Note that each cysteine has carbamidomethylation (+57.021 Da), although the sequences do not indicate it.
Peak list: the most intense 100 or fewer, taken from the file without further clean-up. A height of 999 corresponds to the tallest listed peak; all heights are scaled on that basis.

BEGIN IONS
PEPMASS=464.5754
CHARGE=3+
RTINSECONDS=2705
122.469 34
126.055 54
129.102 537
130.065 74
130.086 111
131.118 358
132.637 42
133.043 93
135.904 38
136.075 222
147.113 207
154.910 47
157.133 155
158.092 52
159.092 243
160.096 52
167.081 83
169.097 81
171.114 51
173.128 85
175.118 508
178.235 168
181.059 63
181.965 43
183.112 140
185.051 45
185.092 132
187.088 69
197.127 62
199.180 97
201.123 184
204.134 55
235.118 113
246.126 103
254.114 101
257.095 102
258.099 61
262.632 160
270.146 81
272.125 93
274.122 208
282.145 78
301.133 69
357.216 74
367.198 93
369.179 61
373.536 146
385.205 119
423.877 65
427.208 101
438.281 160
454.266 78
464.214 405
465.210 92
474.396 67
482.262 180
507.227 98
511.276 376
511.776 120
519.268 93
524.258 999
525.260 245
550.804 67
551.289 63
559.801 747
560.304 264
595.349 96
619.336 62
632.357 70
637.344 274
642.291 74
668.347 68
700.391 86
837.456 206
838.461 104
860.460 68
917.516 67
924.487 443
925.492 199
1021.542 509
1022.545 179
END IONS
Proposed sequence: ICPPSSLLPHDR
Match confidence: 99%
Calculated monoisotopic mass: 1390.7027 Da
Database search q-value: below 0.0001
Protein: BTB/POZ domain-containing protein KCTD16 (Kctd16, Q5DTY9)
Position in protein: 150-161
Taxon: Mus musculus
Measured neutral mass: 1390.704 Da
Ion assignments:
y1	175.118
y3	427.208
y4	524.258
y4^2+	262.632
y5	637.344
y7	837.456
y8	924.487
y9	1021.542
y9^2+	511.276
y10^2+	559.801
y10^3+	373.536
b2	274.122
b6	642.291
y1-NH3	158.092
y4-NH3	507.227
y5-H2O	619.336
y6-NH3^2+	367.198
y10-NH3^2+	551.289
a2	246.126
PS-H2O internal	167.081
SL-CO internal	173.128
SL-H2O internal	183.112
PS internal	185.092
SL internal	201.123
PH internal	235.118
PSS-H2O internal	254.114
PSS internal	272.125
PPS internal	282.145
PPSS internal	369.179
PSSL internal	385.205
PPSSL internal	482.262
PPSSLL internal	595.349
C(cam) immonium	133.043
y9^2+ M+1	511.776
y4 M+1	525.260
y10^2+ M+1	560.304
y7 M+1	838.461
y8 M+1	925.492
y9 M+1	1022.545

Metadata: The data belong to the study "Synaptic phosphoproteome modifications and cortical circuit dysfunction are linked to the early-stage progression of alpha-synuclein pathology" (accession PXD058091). Species sampled: Mus musculus. Digestion of the proteins employed trypsin. Note that the data were acquired on Orbitrap Fusion Lumos with HCD fragmentation.